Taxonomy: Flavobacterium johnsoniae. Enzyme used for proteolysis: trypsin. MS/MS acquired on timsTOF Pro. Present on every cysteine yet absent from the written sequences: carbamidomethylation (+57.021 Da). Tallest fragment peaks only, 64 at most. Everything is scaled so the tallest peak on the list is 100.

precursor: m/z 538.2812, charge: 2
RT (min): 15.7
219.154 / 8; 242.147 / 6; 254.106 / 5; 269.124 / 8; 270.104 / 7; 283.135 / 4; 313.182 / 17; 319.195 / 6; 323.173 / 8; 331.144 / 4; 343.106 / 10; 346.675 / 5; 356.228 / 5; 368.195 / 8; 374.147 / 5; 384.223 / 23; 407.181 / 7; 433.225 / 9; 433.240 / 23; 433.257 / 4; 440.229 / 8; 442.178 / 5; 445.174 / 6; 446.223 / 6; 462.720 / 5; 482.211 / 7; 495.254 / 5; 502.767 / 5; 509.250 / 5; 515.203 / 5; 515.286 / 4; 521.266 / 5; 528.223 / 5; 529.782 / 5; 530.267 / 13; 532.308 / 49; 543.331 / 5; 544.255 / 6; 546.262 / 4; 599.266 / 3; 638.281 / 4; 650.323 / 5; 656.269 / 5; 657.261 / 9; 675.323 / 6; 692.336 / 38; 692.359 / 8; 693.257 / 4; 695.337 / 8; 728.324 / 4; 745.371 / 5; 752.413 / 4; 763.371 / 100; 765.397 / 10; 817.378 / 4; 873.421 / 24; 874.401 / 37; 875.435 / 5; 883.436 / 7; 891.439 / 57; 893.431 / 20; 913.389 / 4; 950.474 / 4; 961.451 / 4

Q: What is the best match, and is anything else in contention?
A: ALQACVNTAK
Confidence: almost certain

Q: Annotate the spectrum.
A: y3 +TAK at 319.195 | y4 +N at 433.240 | y5 +V at 532.308 | y6 +C at 692.336 | y6^2+ at 346.675 | y7 +A at 763.371 | y8 +Q at 891.439 | y8^2+ at 446.223 | y9^2+ +L at 502.767 | b3 +ALQ at 313.182 | b4 +A at 384.223 | b5 +C at 544.255 | y5-NH3 at 515.286 | y6-NH3 at 675.323 | y7-H2O at 745.371 | y8-H2O at 873.421 | y8-NH3 at 874.401 | a4 at 356.228 | int. ACV at 331.144 | int. CVN at 374.147

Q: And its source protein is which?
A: Alpha-1,2-mannosidase, putative (SAMN05444388_105105, A0A1M5NS02), residues 466 to 475; the same sequence is also encoded elsewhere (other genes: 1).

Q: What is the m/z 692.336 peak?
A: mz=692.336; ion=y6; description=the last 6 residues (CVNTAK), charge 1+

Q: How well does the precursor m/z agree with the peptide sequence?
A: The calculated m/z equals 538.2819; accordingly, the error equals -1.2 ppm.